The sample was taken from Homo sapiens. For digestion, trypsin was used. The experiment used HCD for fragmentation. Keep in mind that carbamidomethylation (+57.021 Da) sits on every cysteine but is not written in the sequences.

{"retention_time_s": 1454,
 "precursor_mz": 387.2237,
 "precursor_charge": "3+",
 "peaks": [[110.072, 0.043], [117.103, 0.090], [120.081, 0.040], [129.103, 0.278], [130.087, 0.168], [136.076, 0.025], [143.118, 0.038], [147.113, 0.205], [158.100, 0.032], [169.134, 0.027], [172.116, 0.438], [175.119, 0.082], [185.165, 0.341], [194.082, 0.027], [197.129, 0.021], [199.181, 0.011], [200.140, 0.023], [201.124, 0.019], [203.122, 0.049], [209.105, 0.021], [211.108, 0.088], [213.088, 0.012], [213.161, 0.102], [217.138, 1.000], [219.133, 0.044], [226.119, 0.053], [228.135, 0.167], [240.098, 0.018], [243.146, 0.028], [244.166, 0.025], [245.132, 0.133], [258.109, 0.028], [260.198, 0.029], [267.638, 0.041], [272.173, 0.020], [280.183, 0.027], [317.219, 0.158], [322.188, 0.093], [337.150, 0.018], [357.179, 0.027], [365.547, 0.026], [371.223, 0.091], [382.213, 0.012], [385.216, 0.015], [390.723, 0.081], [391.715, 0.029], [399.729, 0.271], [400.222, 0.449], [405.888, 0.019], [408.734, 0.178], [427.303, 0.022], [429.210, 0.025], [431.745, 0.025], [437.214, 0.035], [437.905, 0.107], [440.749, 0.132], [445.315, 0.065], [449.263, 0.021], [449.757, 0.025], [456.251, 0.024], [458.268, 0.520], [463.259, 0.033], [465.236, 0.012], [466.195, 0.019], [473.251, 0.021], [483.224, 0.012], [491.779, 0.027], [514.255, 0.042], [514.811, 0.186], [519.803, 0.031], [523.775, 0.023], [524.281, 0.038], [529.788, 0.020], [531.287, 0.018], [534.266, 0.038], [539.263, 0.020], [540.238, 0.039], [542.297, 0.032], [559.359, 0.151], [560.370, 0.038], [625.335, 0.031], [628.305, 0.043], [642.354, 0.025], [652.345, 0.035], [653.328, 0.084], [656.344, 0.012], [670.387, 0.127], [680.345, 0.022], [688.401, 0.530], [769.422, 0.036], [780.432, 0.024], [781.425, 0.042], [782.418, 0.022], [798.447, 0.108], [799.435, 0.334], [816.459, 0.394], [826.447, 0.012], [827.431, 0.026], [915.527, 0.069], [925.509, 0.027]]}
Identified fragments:
y1 +K	147.113
y2 +L	260.198
y3 +G	317.219
y4 +K	445.315
y5 +N	559.359
y5^2	280.183
y6 +E	688.401
y7 +Q	816.459
y7^2	408.734
y8 +V	915.527
y8^2	458.268
y9^2 +I	514.811
b2 +MI	245.132
y1-18	129.103
y1-17	130.087
y4-18	427.303
y6-18	670.387
y7-18	798.447
y7-17	799.435
y7-18^2	399.729
y7-17^2	400.222
y8-18^2	449.263
y8-17^2	449.757
a2	217.138
int. IV-28	185.165
int. VQ-28	200.140
int. IV	213.161
int. VQ	228.135
int. QE-18	240.098
int. NK	243.146
int. QE	258.109
int. VQE	357.179
int. ENKG	429.210
Proposed sequence: MIVQENKGLK
ID confidence: high, 99%
PTMs: none; Precursor error: +5.3 ppm; Organism: Homo sapiens; Neutral mass: 1158.649 Da; Order not fixed by the main ion series: none